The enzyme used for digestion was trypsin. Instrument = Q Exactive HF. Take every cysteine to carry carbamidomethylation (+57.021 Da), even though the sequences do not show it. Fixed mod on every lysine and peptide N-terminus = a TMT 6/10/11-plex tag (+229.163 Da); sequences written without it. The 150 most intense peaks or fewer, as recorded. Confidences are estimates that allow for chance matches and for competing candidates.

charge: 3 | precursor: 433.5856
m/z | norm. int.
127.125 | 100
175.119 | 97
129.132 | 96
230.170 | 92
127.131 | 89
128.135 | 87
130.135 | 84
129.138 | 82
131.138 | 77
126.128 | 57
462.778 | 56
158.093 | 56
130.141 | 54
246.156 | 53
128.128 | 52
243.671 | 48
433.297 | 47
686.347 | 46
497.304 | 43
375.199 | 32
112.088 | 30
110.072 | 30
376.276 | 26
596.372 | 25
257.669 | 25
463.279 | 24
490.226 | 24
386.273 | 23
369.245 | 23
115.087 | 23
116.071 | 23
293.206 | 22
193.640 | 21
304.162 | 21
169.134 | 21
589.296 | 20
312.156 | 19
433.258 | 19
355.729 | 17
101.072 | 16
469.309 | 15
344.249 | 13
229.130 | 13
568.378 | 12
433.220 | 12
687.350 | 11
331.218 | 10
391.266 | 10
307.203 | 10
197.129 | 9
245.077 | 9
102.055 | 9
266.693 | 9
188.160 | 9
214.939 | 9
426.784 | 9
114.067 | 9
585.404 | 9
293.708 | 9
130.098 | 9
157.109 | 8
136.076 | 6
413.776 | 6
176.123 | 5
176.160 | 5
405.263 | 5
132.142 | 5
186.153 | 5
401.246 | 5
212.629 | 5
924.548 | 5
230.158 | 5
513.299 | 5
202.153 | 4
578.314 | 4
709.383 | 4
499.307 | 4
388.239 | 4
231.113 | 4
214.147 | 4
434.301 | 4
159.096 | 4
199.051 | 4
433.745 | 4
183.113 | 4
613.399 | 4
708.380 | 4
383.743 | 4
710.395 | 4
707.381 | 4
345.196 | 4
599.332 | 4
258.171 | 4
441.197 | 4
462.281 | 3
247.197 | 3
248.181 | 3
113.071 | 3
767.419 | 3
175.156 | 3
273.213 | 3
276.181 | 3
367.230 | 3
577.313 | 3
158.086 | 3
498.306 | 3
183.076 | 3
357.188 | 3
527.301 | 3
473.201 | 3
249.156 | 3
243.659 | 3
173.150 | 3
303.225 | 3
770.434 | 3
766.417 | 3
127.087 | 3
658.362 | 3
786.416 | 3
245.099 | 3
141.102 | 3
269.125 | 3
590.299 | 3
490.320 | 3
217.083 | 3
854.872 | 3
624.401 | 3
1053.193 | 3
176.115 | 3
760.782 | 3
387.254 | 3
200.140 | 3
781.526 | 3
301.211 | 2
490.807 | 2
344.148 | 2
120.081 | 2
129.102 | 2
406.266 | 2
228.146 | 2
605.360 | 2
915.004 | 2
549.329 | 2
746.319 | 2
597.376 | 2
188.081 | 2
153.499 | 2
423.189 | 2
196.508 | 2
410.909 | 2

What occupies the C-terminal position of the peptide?
Arginine (R).

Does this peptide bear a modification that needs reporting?
No modifications to list.

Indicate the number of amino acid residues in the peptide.
Number of residues: 9.

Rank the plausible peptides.
RQVPVDEAR
ID confidence: firm

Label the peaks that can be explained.
y1 (175.119) | y2 (246.156) | y3 (375.199) | y4 (490.226) | y5 (589.296) | y6 (686.347) | b1 (386.273) | b1^2+ (193.640) | b2^2+ (257.669) | b3 (613.399) | b3^2+ (307.203) | b4^2+ (355.729) | b5^2+ (405.263) | b6 (924.548) | b6^2+ (462.778) | b7^2+ (527.301) | y1-H2O (157.109) | y1-NH3 (158.093) | y2-H2O (228.146) | y2-NH3 (229.130) | y3-H2O (357.188) | y4-NH3 (473.201) | b2-NH3 (497.304) | b2-NH3^2+ (249.156) | b3-NH3 (596.372) | a3 (585.404) | int. VP-CO (169.134) | int. VP (197.129) | int. DE-CO (217.083) | int. DE (245.077) | int. PVD (312.156) | int. VDE (344.148) | int. PVDE (441.197) | imm. Q (101.072) | imm. E (102.055) | imm. R-NH3 (112.088) | cleaved tag (230.170) | tag reporter (126.128) | tag reporter (127.125) | tag reporter (127.131) | tag reporter (128.128) | tag reporter (128.135) | tag reporter (129.132) | tag reporter (129.138) | tag reporter (130.135) | tag reporter (130.141) | tag reporter (131.138) | tag reporter M+1 (132.142) | y1-NH3 M+1 (159.096) | y1 M+1 (176.123) | b2^2+ M+1 (258.171) | b6^2+ M+1 (463.279) | b2-NH3 M+1 (498.306) | y5 M+1 (590.299) | b3-NH3 M+1 (597.376) | y6 M+1 (687.350)

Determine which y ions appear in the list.
y1, y2, y3, y4, y5 and y6.